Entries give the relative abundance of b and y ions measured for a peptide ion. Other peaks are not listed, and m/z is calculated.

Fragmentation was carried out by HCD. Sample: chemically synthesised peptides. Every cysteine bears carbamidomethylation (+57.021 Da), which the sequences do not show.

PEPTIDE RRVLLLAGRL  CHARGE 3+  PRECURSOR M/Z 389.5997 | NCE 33
132.102	15	y1
157.108	13	b2 2+
206.643	7	b3 2+
263.185	9	b4 2+
319.727	11	b5 2+
345.224	15	y3
376.269	14	b6 2+
411.787	11	b7 2+
412.278	6	b3
416.262	100	y4
440.298	16	b8 2+
529.346	61	y5
638.446	3	b5
642.430	18	y6
755.514	9	y7
854.582	5	y8

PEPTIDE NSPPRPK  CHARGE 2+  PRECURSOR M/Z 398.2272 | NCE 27
147.113	1	y1
202.082	24	b2
244.166	2	y2
249.163	1	y4 2+
297.690	94	y5 2+
299.135	3	b3
325.174	1	b6 2+
341.206	11	y6 2+
400.267	2	y3
497.319	40	y4
552.289	1	b5
594.372	100	y5
649.342	1	b6
681.404	4	y6

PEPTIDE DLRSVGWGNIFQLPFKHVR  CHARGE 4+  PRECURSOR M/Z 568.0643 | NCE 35
175.119	13	y1
206.127	2	y3 2+
229.118	3	b2
236.629	1	b4 2+
274.187	6	y2
286.164	1	b5 2+
314.674	1	b6 2+
343.708	1	y5 2+
385.219	9	b3
391.229	4	y9 3+
392.235	31	y6 2+
407.714	8	b7 2+
411.246	16	y3
428.924	1	y10 3+
436.225	12	b8 2+
448.777	22	y7 2+
472.251	11	b4
493.246	4	b9 2+
512.806	20	y8 2+
539.341	7	y4
549.788	5	b10 2+
571.320	22	b5
586.340	100	y9 2+
628.341	69	b6
642.882	27	y10 2+
681.046	2	y17 3+
686.410	6	y5
699.904	17	y11 2+
728.415	31	y12 2+
783.462	79	y6
814.421	15	b7
821.454	2	y13 2+
849.965	2	y14 2+
871.442	14	b8
896.547	17	y7
985.485	16	b9
1024.605	7	y8
1098.569	1	b10
1171.673	4	y9

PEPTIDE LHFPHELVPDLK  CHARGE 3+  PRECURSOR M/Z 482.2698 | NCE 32
147.113	45	y1
236.642	2	y4 2+
251.150	51	b2
260.197	100	y2
286.176	7	y5 2+
316.669	25	b5 2+
375.224	3	y3
381.190	72	b6 2+
398.219	16	b3
407.239	2	y7 2+
437.732	54	b7 2+
472.277	51	y4
475.769	29	y8 2+
487.266	19	b8 2+
524.295	14	y9 2+
571.345	14	y5
593.306	9	b10 2+
597.830	12	y10 2+
632.330	8	b5
666.359	9	y11 2+
684.429	11	y6
761.373	9	b6
813.472	15	y7
874.457	9	b7
973.525	10	b8
1047.583	5	y9
1185.605	3	b10

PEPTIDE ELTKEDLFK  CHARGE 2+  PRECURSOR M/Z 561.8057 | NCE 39
147.113	100	y1
243.134	25	b2
294.181	69	y2
326.171	12	y5 2+
344.182	2	b3
390.219	9	y6 2+
407.265	31	y3
440.742	13	y7 2+
472.277	4	b4
497.284	5	y8 2+
522.292	27	y4
601.319	6	b5
651.335	51	y5
716.346	20	b6
779.430	32	y6
829.430	5	b7
880.477	46	y7
993.562	2	y8

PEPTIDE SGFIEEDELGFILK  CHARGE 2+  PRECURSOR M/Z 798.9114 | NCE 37
145.061	5	b2
147.113	32	y1
260.197	48	y2
292.129	100	b3
373.281	27	y3
405.213	5	b4
520.349	11	y4
534.256	10	b5
577.371	24	y5
663.298	6	b6
690.455	10	y6
819.497	6	y7
934.524	9	y8
1063.567	12	y9
1192.610	13	y10
1305.694	3	y11

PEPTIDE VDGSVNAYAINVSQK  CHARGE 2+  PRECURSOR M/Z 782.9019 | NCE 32
147.113	11	y1
215.103	31	b2
272.124	22	b3
275.171	8	y2
359.156	38	b4
362.203	58	y3
458.225	5	b5
461.272	20	y4
572.267	5	b6
575.315	58	y5
643.305	6	b7
688.399	39	y6
759.436	79	y7
877.405	3	b9
922.499	100	y8
993.536	55	y9
1104.532	3	b11
1107.579	96	y10
1206.648	21	y11
1293.680	6	y12
1350.701	10	y13

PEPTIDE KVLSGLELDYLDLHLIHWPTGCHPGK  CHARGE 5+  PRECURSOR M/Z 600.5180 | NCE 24
147.113	1	y1
204.134	1	y2
228.171	2	b2
299.700	4	b6 2+
301.187	11	y3
341.255	6	b3
364.221	7	b7 2+
420.763	2	b8 2+
427.203	15	y8 2+
428.287	3	b4
478.277	3	b9 2+
485.308	50	b5
513.926	1	y13 3+
520.243	9	y9 2+
551.621	7	y14 3+
559.808	1	b10 2+
588.772	4	y10 2+
589.963	10	y15 3+
598.392	51	b6
627.658	26	y16 3+
645.314	2	y11 2+
655.298	1	y6
673.864	1	b12 2+
682.012	47	y17 3+
701.856	5	y12 2+
720.355	100	y18 3+
727.435	63	b7
756.346	3	y7
758.049	64	y19 3+
770.385	7	y13 2+
801.063	16	y20 3+
826.928	6	y14 2+
840.519	2	b8
853.398	23	y8
884.441	10	y15 2+
940.983	5	y16 2+
955.546	5	b9
1022.515	2	y17 2+
1039.478	2	y9
1080.028	2	y18 2+

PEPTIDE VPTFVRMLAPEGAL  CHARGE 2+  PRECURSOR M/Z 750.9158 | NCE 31
132.102	26	y1
197.128	13	b2
203.139	14	y2
260.160	6	y3
298.176	7	b3
445.245	6	b4
486.256	78	y5
508.292	7	b9 2+
557.293	26	y6
621.339	8	b11 2+
649.850	20	b12 2+
685.368	10	b13 2+
701.382	8	y13 2+
831.455	6	b7
944.539	27	b8
957.519	10	y9
1015.576	100	b9
1056.587	7	y10
1203.655	8	y11
1241.671	17	b11
1298.693	14	b12
1304.703	18	y12
1369.730	6	b13

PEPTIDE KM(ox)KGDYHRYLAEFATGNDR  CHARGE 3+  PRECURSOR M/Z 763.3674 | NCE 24
175.119	47	y1
276.138	13	b2
404.233	11	b3
562.258	19	y5
576.281	17	b5
633.295	30	y6
654.830	28	b10 2+
690.348	17	b11 2+
754.869	73	b12 2+
775.379	22	y13 2+
780.363	21	y7
828.404	33	b13 2+
856.911	70	y14 2+
863.922	16	b14 2+
942.935	73	y16 2+
942.957	73	b16 2+
1006.982	100	y17 2+
1057.492	36	b18 2+
1080.500	40	y18 2+

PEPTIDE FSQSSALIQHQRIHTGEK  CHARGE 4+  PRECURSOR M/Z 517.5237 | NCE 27
147.113	15	y1
235.108	46	b2
449.581	5	y11 3+
484.767	7	y8 2+
487.276	10	y12 3+
499.604	5	b13 3+
510.955	12	y13 3+
539.966	20	y14 3+
553.297	19	y9 2+
568.976	100	y15 3+
611.662	49	y16 3+
617.326	47	y10 2+
640.673	66	y17 3+
640.994	86	b17 3+
673.868	42	y11 2+
730.410	25	y12 2+
765.929	20	y13 2+
809.445	31	y14 2+
852.961	69	y15 2+